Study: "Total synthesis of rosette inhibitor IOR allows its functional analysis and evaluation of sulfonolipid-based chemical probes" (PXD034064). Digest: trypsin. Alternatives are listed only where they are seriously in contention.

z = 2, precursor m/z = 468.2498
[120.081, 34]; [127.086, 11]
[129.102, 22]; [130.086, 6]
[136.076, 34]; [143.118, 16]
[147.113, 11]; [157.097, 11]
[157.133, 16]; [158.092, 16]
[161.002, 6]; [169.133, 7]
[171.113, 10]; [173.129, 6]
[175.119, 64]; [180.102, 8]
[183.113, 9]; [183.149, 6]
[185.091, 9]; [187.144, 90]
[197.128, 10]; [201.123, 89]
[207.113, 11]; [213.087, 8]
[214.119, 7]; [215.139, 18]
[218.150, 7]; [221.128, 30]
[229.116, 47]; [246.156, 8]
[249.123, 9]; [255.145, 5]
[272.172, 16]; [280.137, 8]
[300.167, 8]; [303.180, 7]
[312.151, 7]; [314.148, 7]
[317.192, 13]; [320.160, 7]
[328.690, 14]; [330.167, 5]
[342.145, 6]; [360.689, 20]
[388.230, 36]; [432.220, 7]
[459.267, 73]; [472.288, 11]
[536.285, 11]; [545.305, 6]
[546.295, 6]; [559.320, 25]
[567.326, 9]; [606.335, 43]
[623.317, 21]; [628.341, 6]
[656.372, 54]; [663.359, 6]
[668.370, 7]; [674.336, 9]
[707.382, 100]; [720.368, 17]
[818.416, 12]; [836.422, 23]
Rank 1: VETFAAAAR (0.99)
Molecular formula: C41H66N12O13 | Precursor mass error: -2.3 ppm | Explained intensity: 51% | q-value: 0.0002 | Protein match: Riboflavin biosynthesis protein RibA (PTSG_00156, F2TVP0) | Position in protein: 1051-1059 | Protein's organism: Salpingoeca rosetta | Residues the ladder does not order: none
Assignments: F immonium 120.081, y1-NH3 158.092, y1 175.119, a2 201.123, int. AAA 214.119, int. TF-CO 221.128, b2 229.116, y2 246.156, int. TF 249.123, y3-NH3 300.167, b3-H2O 312.151, y3 317.192, int. TFA 320.160, b3 330.167, y4 388.230, y5 459.267, y6 606.335, y7 707.382, y8-H2O 818.416, y8 836.422